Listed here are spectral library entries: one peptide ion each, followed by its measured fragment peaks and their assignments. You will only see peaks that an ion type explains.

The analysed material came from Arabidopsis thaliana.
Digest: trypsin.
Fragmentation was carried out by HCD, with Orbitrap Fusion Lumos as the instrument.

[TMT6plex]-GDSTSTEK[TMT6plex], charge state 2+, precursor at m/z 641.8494
230.170	999	intact tag
376.276	461	y1
402.219	373	b2
487.310	72	y2-H2O
505.320	84	y2
562.302	72	a4
572.283	95	b4-H2O
590.299	64	b4
606.365	119	y3
633.334	68	parent-NH3^2+
693.396	65	y4
794.442	71	y5
881.479	221	y6
907.421	127	b7
P(correct): 0.99